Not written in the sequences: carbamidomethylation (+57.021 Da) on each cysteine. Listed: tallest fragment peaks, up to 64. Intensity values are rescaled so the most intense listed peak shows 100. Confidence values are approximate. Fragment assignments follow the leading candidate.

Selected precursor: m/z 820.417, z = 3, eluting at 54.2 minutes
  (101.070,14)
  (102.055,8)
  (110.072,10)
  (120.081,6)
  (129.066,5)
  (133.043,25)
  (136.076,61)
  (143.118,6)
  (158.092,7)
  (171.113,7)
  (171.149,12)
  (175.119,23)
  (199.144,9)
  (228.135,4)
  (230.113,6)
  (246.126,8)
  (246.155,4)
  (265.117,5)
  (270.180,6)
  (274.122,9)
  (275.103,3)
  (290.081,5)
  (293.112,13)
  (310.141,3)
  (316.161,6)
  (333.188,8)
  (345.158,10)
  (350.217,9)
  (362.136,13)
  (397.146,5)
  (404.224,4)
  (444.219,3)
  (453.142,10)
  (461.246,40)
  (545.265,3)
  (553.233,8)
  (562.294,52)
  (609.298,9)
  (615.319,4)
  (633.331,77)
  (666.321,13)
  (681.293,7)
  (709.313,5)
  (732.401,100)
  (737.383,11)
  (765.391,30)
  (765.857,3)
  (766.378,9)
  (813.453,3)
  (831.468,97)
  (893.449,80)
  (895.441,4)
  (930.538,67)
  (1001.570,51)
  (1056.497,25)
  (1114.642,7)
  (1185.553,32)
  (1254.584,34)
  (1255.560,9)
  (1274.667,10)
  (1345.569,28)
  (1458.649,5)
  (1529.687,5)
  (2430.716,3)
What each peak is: 175.119 = y1 +R, 246.155 = y2 +A, 333.188 = y3 +S, 404.224 = y4 +A, 461.246 = y5 +G, 562.294 = y6 +T, 633.331 = y7 +A, 732.401 = y8 +V, 831.468 = y9 +V, 930.538 = y10 +V, 1001.570 = y11 +A, 1114.642 = y12 +L, 1274.667 = y13 +C, 350.217 = b3 +IVH, 609.298 = b6 +GSD, 666.321 = b7 +G, 765.391 = b8 +V, 893.449 = b9 +Q, 1056.497 = b10 +Y, 1185.553 = b11 +E, 1345.569 = b12 +C, 1458.649 = b13 +L, 1529.687 = b14 +A, 158.092 = y1-17, 316.161 = y3-17, 444.219 = y5-17, 545.265 = y6-17, 615.319 = y7-18, 813.453 = y9-18, 129.066 = internal GA, 143.118 = internal AV-28, 171.113 = internal AV, 171.149 = internal VV-28, 199.144 = internal VV, 228.135 = internal VQ, 230.113 = internal ATG, 246.126 = internal CL-28, 265.117 = internal YE-28, 270.180 = internal AVV, 274.122 = internal CL, 275.103 = internal YE-18, 290.081 = internal EC, 293.112 = internal YE, 345.158 = internal CLA, 397.146 = internal HGSD, 453.142 = internal YEC, 101.070 = Q immonium, 102.055 = E immonium, 110.072 = H immonium, 133.043 = C(cam) immonium, 136.076 = Y immonium
Leading candidate: IVHGSDGVQYECLAVVVATGASAR
Confidence in the match: secure
Modifications: only the fixed ones | Molecular formula: C105H171N31O35S | Theoretical neutral mass: 2458.2275 Da | Explained intensity: 90% | Bond coverage: 19 of 23 | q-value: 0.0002 | Precursor neutral mass: 2458.229 Da

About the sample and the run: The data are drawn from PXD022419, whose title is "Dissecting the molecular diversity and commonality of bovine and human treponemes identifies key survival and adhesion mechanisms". Digestion enzyme: trypsin. MS instrument: Q Exactive.